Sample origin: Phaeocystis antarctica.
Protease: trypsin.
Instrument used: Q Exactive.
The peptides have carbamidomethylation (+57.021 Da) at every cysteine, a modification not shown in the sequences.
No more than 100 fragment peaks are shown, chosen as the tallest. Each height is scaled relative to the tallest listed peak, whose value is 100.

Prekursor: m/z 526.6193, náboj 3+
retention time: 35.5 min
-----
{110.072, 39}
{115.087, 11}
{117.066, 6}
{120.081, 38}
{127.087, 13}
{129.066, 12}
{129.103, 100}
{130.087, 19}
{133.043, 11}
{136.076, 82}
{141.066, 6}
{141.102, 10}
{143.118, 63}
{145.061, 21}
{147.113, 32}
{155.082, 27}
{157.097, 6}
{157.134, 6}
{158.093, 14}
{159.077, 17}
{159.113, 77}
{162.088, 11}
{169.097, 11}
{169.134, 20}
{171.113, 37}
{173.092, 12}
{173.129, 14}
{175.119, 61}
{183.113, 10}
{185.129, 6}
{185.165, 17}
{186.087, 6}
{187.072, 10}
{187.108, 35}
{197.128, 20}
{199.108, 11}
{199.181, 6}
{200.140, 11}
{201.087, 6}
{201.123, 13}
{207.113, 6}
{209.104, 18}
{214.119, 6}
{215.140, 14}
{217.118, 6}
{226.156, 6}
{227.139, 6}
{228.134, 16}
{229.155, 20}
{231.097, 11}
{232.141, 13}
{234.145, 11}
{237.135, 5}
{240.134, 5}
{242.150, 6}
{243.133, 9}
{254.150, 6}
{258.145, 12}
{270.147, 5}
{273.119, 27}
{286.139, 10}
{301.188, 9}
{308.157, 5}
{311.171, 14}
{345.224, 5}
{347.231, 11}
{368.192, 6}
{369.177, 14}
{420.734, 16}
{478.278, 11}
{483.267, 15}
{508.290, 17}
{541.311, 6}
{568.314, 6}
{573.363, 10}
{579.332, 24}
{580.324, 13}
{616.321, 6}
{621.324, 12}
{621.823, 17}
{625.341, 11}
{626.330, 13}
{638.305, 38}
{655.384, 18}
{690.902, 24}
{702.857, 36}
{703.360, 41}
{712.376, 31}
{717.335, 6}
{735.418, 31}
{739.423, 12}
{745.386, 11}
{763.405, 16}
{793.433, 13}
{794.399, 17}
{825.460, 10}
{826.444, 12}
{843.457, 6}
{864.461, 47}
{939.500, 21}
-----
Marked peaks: y1 147.113, y4 483.267, y6 625.341, y7 712.376, y8 825.460, y9 939.500, y11++ 568.314, b2 145.061, b3 273.119, y1-H2O 129.103, y1-NH3 130.087, y2-NH3 258.145, b4-H2O 368.192, b4-NH3 369.177, a2 117.066, H immonium 110.072
Putative peptide: SGQIGPVNISAAHAQK (prob. 0.99)
Modifications: none | Monoisotopic mass: 1576.8322 Da | Precursor error: +2.5 ppm | Matched intensity: 21% | Bond coverage: 9 of 15 | Observed mass: 1576.836 Da